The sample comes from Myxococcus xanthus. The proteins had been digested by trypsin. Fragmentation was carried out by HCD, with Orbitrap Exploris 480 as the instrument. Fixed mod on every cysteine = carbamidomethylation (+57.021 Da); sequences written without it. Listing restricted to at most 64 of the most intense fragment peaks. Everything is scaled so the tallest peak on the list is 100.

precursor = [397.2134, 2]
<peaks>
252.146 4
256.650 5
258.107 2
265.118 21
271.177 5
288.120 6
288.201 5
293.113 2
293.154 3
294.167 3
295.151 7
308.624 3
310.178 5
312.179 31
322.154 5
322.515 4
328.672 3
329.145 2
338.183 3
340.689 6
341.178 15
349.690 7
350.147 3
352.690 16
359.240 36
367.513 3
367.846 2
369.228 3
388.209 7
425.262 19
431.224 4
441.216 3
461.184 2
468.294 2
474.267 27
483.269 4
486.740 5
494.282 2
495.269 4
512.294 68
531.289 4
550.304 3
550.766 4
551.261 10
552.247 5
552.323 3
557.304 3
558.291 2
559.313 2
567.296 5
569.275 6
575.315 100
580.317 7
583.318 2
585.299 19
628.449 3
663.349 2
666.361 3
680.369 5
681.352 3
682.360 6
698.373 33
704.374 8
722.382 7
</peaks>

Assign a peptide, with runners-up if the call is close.
AFTDALR
Estimated confidence: 99%

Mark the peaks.
- 271.177: y2-NH3
- 288.120: int(TDA)
- 288.201: y2
- 352.690: y6-H2O^2+
- 359.240: y3
- 388.209: prec-H2O^2+
- 474.267: y4
- 557.304: y5-H2O
- 558.291: y5-NH3
- 575.315: y5
- 704.374: y6-H2O
- 722.382: y6
Probable second peptide in the scan: AQEYWSIHR (3+), giving y2 312.179, b3 329.145, y3 425.262, y4 512.294, y5 698.373